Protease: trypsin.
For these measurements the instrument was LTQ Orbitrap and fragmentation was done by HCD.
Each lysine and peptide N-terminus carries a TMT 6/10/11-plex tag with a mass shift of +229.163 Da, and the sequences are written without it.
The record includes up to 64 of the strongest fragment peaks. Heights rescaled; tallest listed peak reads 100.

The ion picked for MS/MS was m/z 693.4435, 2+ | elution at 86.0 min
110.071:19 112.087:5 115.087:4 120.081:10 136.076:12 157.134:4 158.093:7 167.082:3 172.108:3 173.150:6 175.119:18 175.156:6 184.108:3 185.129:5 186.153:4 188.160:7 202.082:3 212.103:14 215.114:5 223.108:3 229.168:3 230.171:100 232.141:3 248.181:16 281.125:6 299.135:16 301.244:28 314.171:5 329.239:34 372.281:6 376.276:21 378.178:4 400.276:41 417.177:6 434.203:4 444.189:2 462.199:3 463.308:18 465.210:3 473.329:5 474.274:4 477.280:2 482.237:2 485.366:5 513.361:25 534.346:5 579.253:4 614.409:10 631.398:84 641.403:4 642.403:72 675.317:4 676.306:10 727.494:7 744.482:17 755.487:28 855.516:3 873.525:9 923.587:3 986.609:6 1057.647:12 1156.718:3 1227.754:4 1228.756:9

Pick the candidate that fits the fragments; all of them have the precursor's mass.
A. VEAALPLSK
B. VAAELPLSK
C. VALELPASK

C: VALELPASK.

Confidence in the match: very strong, 99%
Ions assigned:
376.276 → y(1)
463.308 → y(2)
534.346 → y(3)
631.398 → y(4)
744.482 → y(5)
873.525 → y(6)
986.609 → y(7)
1057.647 → y(8)
329.239 → b(1)
400.276 → b(2)
513.361 → b(3)
642.403 → b(4)
755.487 → b(5)
855.516 → y(6)-18
301.244 → a(1)
372.281 → a(2)
485.366 → a(3)
614.409 → a(4)
727.494 → a(5)
157.134 → int(AL-28)
185.129 → int(AL)
314.171 → int(ALE)
230.171 → intact tag